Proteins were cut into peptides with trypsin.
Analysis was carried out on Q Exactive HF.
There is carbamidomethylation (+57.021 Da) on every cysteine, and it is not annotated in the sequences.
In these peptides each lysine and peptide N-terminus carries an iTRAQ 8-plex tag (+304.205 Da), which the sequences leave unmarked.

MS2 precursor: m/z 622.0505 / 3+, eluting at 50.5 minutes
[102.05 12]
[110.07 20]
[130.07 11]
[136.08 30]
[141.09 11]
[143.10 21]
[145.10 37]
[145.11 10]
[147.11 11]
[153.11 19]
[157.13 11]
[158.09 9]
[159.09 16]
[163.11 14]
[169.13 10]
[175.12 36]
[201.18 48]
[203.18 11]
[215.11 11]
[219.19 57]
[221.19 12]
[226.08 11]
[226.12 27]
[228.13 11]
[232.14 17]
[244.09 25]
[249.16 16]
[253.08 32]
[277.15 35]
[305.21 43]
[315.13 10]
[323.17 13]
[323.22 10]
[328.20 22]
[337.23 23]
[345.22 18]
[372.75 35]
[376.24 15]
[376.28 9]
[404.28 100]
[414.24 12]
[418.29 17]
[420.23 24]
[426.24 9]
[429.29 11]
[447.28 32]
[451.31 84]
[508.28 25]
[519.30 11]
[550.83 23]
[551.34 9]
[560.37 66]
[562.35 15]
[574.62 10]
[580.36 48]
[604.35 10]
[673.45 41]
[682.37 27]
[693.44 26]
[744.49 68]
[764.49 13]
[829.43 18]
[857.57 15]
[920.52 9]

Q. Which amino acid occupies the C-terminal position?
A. Lysine, symbol K.

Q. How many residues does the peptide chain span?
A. The peptide is 12 residues long.

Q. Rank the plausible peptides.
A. AAIIAINEAIEK (secure)

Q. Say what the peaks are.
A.
102.05 → E immonium
315.13 → internal-NEA
447.28 → b2+
451.31 → y1+
560.37 → b3+
562.35 → y2-H2O+
580.36 → y2+
673.45 → b4+
693.44 → y3+
744.49 → b5+
764.49 → y4+
857.57 → b6+